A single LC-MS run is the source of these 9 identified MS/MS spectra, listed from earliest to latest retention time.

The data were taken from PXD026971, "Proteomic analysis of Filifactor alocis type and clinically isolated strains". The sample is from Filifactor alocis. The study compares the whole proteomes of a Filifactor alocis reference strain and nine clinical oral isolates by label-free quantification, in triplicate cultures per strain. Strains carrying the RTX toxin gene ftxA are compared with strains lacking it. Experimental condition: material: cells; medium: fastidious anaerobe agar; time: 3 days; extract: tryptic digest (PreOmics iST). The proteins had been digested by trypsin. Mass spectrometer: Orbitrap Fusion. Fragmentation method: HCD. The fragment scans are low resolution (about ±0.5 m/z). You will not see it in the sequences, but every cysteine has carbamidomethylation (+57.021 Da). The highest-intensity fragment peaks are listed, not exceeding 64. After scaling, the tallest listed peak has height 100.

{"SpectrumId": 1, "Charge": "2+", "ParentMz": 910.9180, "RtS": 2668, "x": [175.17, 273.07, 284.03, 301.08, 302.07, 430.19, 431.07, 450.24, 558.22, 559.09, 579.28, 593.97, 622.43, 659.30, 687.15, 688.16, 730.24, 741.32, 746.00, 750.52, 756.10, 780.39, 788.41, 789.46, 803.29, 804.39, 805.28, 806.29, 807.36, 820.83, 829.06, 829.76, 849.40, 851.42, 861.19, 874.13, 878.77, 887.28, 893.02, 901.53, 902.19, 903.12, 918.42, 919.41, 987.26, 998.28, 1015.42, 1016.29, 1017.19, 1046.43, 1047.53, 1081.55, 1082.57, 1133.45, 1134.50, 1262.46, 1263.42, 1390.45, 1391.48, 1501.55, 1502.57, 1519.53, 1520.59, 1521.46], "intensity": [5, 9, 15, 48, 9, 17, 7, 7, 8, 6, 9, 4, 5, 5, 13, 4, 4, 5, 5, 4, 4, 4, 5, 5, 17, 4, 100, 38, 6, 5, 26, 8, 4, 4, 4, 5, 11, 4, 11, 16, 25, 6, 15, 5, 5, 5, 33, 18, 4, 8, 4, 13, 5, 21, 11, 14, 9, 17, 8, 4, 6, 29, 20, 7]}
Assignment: YHEQESQIPEEQFR isolated at M+1, 0.99
Backbone bonds with an ion: 11 of 13 | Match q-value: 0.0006
Peak identities: y1 +R at 175.17; y3 +QF at 450.24; y4 +E at 579.28; y6 +PE at 805.28; y7 +I at 918.42; y8 +Q at 1046.43; y9 +S at 1133.45; y10 +E at 1262.46; y11 +Q at 1390.45; y12 +E at 1519.53; y13^2 +H at 829.06; b2 +YH at 301.08; b3 +E at 430.19; b4 +Q at 558.22; b5 +E at 687.15; b7 +SQ at 902.19; b8 +I at 1015.42; y6-17 at 788.41; y12-18 at 1501.55; y12-17 at 1502.57; b2-17 at 284.03; b6-18 at 756.10; b8-17 at 998.28; a2 at 273.07; a5 at 659.30; a8 at 987.26; prec-18^2 at 901.53; b5 M+1 at 688.16; y6 M+1 at 806.29; b7 M+1 at 903.12; y7 M+1 at 919.41; b8 M+1 at 1016.29; y8 M+1 at 1047.53; y9 M+1 at 1134.50; y10 M+1 at 1263.42; y11 M+1 at 1391.48; y12 M+1 at 1520.59

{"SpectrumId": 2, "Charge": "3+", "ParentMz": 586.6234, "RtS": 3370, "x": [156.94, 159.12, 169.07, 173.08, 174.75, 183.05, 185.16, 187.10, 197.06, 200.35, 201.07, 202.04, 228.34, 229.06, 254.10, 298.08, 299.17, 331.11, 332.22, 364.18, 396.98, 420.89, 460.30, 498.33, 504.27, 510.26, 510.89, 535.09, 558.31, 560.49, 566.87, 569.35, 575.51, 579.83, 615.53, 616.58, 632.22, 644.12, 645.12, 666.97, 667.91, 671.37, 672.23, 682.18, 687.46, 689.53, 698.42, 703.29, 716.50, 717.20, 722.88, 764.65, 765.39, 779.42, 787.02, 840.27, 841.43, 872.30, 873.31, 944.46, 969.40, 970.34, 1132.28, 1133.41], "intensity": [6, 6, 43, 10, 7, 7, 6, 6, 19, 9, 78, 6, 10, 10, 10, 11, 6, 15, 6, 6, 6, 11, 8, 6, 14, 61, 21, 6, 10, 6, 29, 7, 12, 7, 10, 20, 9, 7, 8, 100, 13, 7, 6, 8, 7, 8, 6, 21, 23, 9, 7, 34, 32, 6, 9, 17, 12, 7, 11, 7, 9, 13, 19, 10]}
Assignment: DIPVTVYEHQDEGVR isolated at M+1, 0.99
Backbone bonds with an ion: 10 of 14 | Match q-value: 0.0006
Peak identities: y3 +GVR at 331.11; y4 +E at 460.30; y6 +QD at 703.29; y7 +H at 840.27; y7^2 at 420.89; y8 +E at 969.40; y9 +Y at 1132.28; y9^2 at 566.87; y10^2 +V at 616.58; y11^2 +T at 666.97; y12^2 +V at 716.50; y13^2 +P at 764.65; y13^3 at 510.26; b2 +DI at 229.06; a2 at 201.07; a3 at 298.08; y9 M+1 at 1133.41

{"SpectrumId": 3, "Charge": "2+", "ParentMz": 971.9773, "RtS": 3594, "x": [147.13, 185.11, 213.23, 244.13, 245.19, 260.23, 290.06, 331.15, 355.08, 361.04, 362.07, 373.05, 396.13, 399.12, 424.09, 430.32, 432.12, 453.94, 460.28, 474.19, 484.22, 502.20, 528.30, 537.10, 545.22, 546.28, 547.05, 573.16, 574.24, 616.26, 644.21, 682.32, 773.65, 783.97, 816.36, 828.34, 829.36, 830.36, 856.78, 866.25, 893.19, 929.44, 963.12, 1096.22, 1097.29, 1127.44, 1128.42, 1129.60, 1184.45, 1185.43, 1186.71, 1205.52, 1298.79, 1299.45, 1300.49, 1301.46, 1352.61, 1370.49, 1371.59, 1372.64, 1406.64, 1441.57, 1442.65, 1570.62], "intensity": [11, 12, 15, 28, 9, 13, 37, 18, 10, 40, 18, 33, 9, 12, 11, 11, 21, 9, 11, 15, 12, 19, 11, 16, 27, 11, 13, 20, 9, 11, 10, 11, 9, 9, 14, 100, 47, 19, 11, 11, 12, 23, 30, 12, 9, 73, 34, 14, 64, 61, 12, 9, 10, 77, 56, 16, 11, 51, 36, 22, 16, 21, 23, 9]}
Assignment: LVCEAAN[+0.9840]GPTTPEGDVALK, 0.98
Backbone bonds with an ion: 12 of 18 | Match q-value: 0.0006
Peak identities: y3 +ALK at 331.15; y4 +V at 430.32; y5 +D at 545.22; y8 +PEG at 828.34; y9 +T at 929.44; y11 +PT at 1127.44; y12 +G at 1184.45; y13 +N[+0.9840] at 1299.45; y14 +A at 1370.49; y15 +A at 1441.57; y16 +E at 1570.62; y17^2 +C at 866.25; b3 +LVC at 373.05; b4 +E at 502.20; b5 +A at 573.16; b6 +A at 644.21; b8 +N[+0.9840]G at 816.36; y17-18^2 at 856.78; b3-18 at 355.08; b4-18 at 484.22; a2 at 185.11; a4 at 474.19; a6 at 616.26; prec-18^2 at 963.12; y5 M+1 at 546.28; b5 M+1 at 574.24; y8 M+1 at 829.36; y11 M+1 at 1128.42; y13 M+1 at 1300.49; y14 M+1 at 1371.59

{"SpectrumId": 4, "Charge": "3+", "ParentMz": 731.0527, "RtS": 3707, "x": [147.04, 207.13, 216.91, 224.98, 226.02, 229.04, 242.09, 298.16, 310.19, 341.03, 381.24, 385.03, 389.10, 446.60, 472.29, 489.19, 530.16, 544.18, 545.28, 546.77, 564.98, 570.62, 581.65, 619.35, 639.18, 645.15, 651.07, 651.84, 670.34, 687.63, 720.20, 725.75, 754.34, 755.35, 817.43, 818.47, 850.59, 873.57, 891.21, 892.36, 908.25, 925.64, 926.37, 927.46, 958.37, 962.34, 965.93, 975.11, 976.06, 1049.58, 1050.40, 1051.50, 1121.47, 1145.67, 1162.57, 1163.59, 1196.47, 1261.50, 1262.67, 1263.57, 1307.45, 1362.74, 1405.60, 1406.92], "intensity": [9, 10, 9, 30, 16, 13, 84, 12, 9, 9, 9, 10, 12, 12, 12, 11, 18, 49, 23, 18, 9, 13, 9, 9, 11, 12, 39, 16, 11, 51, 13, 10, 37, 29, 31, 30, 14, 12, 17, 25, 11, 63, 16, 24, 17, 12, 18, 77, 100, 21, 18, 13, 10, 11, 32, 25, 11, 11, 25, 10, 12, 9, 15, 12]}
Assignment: IQVSEGDTVVLSAHPIPGNEK isolated at M+1, 0.99
Backbone bonds with an ion: 11 of 20 | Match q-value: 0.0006
Peak identities: y1 +K at 147.04; y5 at 544.18; y7 +PI at 754.34; y9 +AH at 962.34; y10 +S at 1049.58; y11 +L at 1162.57; y11^2 at 581.65; y12 +V at 1261.50; y16^2 at 817.43; y18^2 +SE at 925.64; y19^2 +V at 975.11; b2 +IQ at 242.09; b3 +V at 341.03; b19^2 at 958.37; y19-18^2 at 965.93; b2-17 at 224.98; y5 M+1 at 545.28; y10 M+1 at 1050.40; y11 M+1 at 1163.59

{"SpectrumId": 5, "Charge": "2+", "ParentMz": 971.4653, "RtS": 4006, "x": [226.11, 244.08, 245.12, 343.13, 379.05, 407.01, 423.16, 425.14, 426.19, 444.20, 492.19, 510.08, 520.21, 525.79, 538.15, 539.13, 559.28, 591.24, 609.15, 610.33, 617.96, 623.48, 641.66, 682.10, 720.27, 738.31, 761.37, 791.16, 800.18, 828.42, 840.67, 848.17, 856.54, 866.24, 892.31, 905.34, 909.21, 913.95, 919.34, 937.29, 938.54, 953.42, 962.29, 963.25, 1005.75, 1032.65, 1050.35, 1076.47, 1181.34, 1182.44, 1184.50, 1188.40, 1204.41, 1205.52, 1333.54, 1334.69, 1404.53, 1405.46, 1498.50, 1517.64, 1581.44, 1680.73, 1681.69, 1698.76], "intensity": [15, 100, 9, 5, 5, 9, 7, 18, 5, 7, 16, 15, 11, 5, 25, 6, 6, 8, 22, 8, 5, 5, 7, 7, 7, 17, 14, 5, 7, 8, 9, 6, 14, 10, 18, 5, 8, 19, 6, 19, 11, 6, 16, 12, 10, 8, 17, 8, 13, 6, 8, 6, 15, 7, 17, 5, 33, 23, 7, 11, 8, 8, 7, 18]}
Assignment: DN[+0.9840]GHIAEQAIMTTDTVPK, 0.95
Backbone bonds with an ion: 16 of 17 | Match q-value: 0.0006
Peak identities: y2 +PK at 244.08; y3 +V at 343.13; y4 +T at 444.20; y5 +D at 559.28; y7 +TT at 761.37; y8 +M at 892.31; y10 +AI at 1076.47; y11 +Q at 1204.41; y12 +E at 1333.54; y13 +A at 1404.53; y14 +I at 1517.64; y15^2 +H at 828.42; y16^2 +G at 856.54; y17^2 +N[+0.9840] at 913.95; b4 at 425.14; b5 +I at 538.15; b6 +A at 609.15; b7 +E at 738.31; b8 +Q at 866.24; b9 +A at 937.29; b10 +I at 1050.35; b10^2 at 525.79; b11 +M at 1181.34; b12^2 +T at 641.66; b14 +TD at 1498.50; b16 +TV at 1698.76; y2-18 at 226.11; b4-18 at 407.01; b5-18 at 520.21; b6-18 at 591.24; b7-18 at 720.27; b8-18 at 848.17; b9-18 at 919.34; b15-18 at 1581.44; b16-18 at 1680.73; a5 at 510.08; a9 at 909.21; prec-18^2 at 962.29; b5 M+1 at 539.13; b6 M+1 at 610.33; b11 M+1 at 1182.44; y11 M+1 at 1205.52; y12 M+1 at 1334.69; y13 M+1 at 1405.46

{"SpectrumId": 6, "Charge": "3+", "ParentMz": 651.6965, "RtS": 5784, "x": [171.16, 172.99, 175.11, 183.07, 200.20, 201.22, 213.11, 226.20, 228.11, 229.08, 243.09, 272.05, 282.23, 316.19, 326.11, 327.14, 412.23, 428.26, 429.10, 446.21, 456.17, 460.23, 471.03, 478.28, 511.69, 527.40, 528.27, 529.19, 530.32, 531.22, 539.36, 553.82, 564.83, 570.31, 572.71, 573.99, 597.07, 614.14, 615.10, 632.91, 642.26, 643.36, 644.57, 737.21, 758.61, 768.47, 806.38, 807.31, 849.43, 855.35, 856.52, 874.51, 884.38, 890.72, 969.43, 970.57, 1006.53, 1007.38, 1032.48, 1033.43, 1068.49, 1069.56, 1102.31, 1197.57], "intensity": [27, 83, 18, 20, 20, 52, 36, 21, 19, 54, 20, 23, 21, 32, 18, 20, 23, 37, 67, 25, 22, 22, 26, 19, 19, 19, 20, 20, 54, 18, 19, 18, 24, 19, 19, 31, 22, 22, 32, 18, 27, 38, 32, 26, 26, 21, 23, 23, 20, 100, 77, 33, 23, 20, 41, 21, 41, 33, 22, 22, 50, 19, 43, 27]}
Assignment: IDTVVNIEVNPDILIER isolated at M+1, 0.99
Backbone bonds with an ion: 12 of 16 | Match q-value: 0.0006
Peak identities: y1 +R at 175.11; y4 +LIE at 530.32; y5 +I at 643.36; y7 +PD at 855.35; y7^2 at 428.26; y8 +N at 969.43; y9 +V at 1068.49; y10 +E at 1197.57; b2 +ID at 229.08; b4 +TV at 429.10; b5 +V at 528.27; b6 +N at 642.26; b8 +IE at 884.38; b14^2 at 768.47; y4 M+1 at 531.22; y8 M+1 at 970.57; y9 M+1 at 1069.56

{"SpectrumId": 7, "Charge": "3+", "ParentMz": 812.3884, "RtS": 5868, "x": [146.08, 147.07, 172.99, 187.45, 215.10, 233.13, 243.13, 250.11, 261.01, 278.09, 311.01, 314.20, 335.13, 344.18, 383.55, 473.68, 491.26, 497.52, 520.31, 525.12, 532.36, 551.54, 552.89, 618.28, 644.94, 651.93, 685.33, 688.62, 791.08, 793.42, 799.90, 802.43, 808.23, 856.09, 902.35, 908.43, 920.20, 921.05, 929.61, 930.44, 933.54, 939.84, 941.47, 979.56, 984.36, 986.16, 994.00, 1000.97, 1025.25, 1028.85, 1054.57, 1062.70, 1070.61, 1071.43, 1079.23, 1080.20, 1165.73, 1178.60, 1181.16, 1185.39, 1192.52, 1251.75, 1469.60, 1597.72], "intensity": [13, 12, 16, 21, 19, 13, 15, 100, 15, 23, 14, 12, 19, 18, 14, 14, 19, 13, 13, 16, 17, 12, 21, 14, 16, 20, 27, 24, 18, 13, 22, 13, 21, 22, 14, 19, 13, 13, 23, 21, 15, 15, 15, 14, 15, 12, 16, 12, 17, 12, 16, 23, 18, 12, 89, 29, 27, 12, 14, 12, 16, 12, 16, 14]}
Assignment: NYGNQFIQDYHNFLEQLYK isolated at M+1, 0.98
Backbone bonds with an ion: 9 of 18 | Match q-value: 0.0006
Peak identities: y4 at 551.54; y6 +LE at 793.42; y8 +NF at 1054.57; y11 +DYH at 1469.60; y12 +Q at 1597.72; y13^2 +I at 856.09; y14^2 +F at 929.61; y17^2 +GNQ at 1079.23; b2 +NY at 278.09; b3 +G at 335.13; b2-17 at 261.01; b15-18^2 at 933.54; a2 at 250.11

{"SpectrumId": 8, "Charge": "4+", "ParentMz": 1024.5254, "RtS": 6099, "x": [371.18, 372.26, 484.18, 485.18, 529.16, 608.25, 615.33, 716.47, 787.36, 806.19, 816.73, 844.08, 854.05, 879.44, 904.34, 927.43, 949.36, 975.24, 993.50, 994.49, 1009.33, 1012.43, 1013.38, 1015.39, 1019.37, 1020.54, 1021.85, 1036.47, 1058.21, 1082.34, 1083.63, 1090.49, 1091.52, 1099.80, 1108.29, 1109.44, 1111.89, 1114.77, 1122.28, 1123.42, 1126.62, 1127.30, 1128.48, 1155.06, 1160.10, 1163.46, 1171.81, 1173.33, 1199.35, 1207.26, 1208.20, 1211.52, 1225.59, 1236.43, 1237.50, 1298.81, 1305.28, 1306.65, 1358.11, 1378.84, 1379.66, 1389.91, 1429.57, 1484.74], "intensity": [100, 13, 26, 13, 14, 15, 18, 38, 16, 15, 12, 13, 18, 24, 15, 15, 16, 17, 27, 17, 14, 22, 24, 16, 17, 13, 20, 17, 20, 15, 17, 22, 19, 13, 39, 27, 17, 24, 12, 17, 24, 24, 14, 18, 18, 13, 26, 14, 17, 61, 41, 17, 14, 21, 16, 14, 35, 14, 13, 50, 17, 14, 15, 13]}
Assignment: KTTIFTLGSADYTVEGVAMKLDAPVFTQDNYTMLPVR isolated at M+2, 0.90
Backbone bonds with an ion: 13 of 36 | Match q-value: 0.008
Peak identities: y3 +PVR at 371.18; y4 +L at 484.18; y5 +M at 615.33; y6 +T at 716.47; y7 +Y at 879.44; y8 +N at 993.50; y9 +D at 1108.29; y10 +Q at 1236.43; y12 +FT at 1484.74; b9 at 949.36; b22^2 at 1171.81; b23^2 +A at 1207.26; b25^2 +PV at 1305.28; b26^2 +F at 1378.84; b27^2 +T at 1429.57; y9-18 at 1090.49; b7-18 at 787.36; y3 M+1 at 372.26; y8 M+1 at 994.49; y9-18 M+1 at 1091.52; y9 M+1 at 1109.44; y10 M+1 at 1237.50

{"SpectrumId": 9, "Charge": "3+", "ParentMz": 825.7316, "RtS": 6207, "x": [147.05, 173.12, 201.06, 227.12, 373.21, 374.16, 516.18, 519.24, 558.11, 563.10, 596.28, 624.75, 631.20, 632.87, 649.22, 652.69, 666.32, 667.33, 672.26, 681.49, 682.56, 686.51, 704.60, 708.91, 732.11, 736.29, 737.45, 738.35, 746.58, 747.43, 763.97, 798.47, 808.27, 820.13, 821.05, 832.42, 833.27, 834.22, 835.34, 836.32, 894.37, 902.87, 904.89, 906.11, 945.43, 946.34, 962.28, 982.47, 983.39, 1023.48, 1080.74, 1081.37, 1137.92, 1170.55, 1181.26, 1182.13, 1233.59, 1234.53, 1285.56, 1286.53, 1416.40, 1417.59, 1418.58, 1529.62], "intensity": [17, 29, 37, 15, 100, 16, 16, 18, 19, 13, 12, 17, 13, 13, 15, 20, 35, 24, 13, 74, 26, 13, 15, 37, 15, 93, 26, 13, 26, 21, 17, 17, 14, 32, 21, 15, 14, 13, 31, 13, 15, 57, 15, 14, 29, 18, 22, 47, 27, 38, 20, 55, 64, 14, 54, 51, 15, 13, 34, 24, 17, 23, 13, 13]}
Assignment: LSLDEIHHIMDGMFVSFEPEK isolated at M+1, 0.99
Backbone bonds with an ion: 18 of 20 | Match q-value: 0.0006
Peak identities: y1 +K at 147.05; y3 +PE at 373.21; y5 +FE at 649.22; y6 +S at 736.29; y7 +V at 835.34; y8 +F at 982.47; y10 +GM at 1170.55; y11 +D at 1285.56; y12^2 +M at 708.91; y13 +I at 1529.62; y15^2 +HH at 902.87; y17^2 +EI at 1023.48; y18^2 +D at 1081.37; y19^2 +L at 1137.92; y20^2 +S at 1181.26; b2 +LS at 201.06; b5 +LDE at 558.11; b7 +IH at 808.27; b8 +H at 945.43; b11^2 +IMD at 652.69; b12^2 +G at 681.49; y5-18 at 631.20; b12-18^2 at 672.26; a2 at 173.12; y3 M+1 at 374.16; y6 M+1 at 737.45; y7 M+1 at 836.32; b8 M+1 at 946.34; y8 M+1 at 983.39; y11 M+1 at 1286.53